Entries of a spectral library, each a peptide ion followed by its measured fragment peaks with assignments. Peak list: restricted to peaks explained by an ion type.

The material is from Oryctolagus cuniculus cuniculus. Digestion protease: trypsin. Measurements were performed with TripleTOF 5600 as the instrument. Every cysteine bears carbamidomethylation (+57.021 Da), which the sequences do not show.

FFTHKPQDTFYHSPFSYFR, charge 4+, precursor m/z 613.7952
110.0720 49 imm H
120.0808 100 imm F
136.0764 18 imm Y
158.0922 4 y1-NH3
175.1187 9 y1
211.1183 4 int TH-CO
217.1339 8 int PF-CO
225.1000 4 int HS
239.1151 17 int TH
245.1298 6 int PF
266.1582 6 int HK
267.1508 19 a2
295.1489 5 b2
305.1615 13 y2-NH3
322.1840 5 y2
341.1465 14 int PQD
419.1949 6 int SPFS
442.1897 6 int PQDT
468.2248 5 y3-NH3
485.2479 7 y3
572.2846 19 y4
661.3425 9 b5
719.3444 21 y5
799.3737 5 y6-NH3
816.3996 43 y6
903.4352 20 y7
1022.4875 4 y8-H2O
1040.4933 14 y8
1203.5609 7 y9
Assignment confidence: 0.99

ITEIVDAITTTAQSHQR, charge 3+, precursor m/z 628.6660
102.0535 6 imm E
110.0710 11 imm H
175.1184 15 y1
185.0920 7 int TT-H2O
187.0718 5 int DA
187.1077 5 int VD-CO
187.1446 17 a2
197.1288 41 b2-H2O
203.1027 17 int TT
213.0867 8 int TE-H2O
215.1018 23 int VD
215.1397 35 b2
225.0976 8 int SH
231.0986 33 int TE
243.1335 14 int EI
286.1398 35 int VDA
300.1530 8 int DAI
303.1784 9 y2
326.1711 26 b3-H2O
328.1848 11 int IVD
344.1806 17 b3
401.2060 5 int DAIT
423.2110 13 y3-NH3
440.2294 11 y3
510.2394 9 y4-NH3
527.2683 26 y4
638.3006 7 y5-NH3
655.3234 23 y5
709.3331 7 y6-NH3
726.3670 32 y6
810.3930 9 y7-NH3
827.4100 50 y7
928.4581 59 y8
1011.4930 5 y9-H2O
1012.4808 10 y9-NH3
1029.5110 100 y9
1142.5918 25 y10
1213.6318 14 y11
1328.6495 23 y12
1427.7313 9 y13
Assignment confidence: 0.99

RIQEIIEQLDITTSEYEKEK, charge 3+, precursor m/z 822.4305
101.0711 10 imm Q
102.0556 11 imm E
129.1022 23 y1-H2O
136.0750 16 imm Y
201.1245 20 int LD-CO
217.0823 10 int SE
229.1192 14 int LD
240.0979 16 int QE-H2O
243.1350 10 int EI
258.1089 12 int QE
258.1444 17 y2-H2O
276.1542 11 y2
318.1264 9 int TSE
357.1786 10 int QLD
380.1447 9 int SEY
398.2495 12 b3
404.2523 20 y3
499.2971 36 a4
510.2674 28 b4-NH3
515.2803 11 y4-H2O
527.2913 100 b4
533.2933 17 y4
550.2523 12 int EYEK
612.3845 31 a5
623.3478 13 b5-NH3
640.3781 97 b5
696.3533 16 y5
725.4658 53 a6
753.4610 91 b6
825.4016 8 y6
854.5110 36 a7
865.4786 9 b7-NH3
882.5002 90 b7
912.4250 23 y7
982.5717 28 a8
1010.5646 60 b8
1013.4771 21 y8
1096.5139 8 y9-H2O
1114.5276 35 y9
1221.6410 16 b10-NH3
1227.6228 12 y10
1238.6727 73 b10
1342.6394 15 y11
Assignment confidence: 0.99